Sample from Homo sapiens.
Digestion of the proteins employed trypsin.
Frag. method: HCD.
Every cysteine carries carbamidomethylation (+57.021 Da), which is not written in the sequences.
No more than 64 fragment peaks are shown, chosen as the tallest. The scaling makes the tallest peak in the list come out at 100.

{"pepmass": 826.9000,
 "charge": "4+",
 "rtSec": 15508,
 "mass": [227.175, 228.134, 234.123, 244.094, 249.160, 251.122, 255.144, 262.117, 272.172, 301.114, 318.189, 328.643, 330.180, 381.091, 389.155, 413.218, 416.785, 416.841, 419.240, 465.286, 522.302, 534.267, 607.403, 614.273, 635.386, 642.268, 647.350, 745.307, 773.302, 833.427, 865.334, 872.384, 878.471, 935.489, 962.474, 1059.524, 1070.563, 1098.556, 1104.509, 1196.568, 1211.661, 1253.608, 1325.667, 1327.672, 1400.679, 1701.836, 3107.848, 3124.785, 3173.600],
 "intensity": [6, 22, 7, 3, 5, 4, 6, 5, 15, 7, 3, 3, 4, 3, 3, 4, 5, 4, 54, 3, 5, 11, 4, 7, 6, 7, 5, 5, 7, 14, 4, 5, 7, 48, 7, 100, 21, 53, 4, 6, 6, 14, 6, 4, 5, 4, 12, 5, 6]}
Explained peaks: 227.175: b_2, 228.134: LN internal, 234.123: NF-CO internal, 244.094: NE internal, 255.144: y_2-NH3, 262.117: NF internal, 272.172: y_2, 301.114: GNE internal, 419.240: y_3, 465.286: b_4, 522.302: b_5, 534.267: y_4, 635.386: b_6, 647.350: y_5, 833.427: y_6, 878.471: b_9, 935.489: b_10, 962.474: y_7, 1059.524: y_8, 1070.563: a_11, 1098.556: b_11, 1196.568: y_9, 1253.608: y_10, 1325.667: b_13, 1400.679: y_11
Peptide candidates:
1. LITHGLGGEGYLNFMGNEFGHPEWLDFPR picked at isotope +1 90%
Modified residues: none
Theoretical neutral mass: 3302.5608 Da
Matched intensity: 78%
Bond coverage: 18 of 28
From protein: 1,4-alpha-glucan-branching enzyme (GBE1, Q04446)
Protein positions: 525-553
Protein's organism: Homo sapiens
Order not shown by the fragments: T3-H4, G7-E9, L12-N13, F14-E18, P28-R29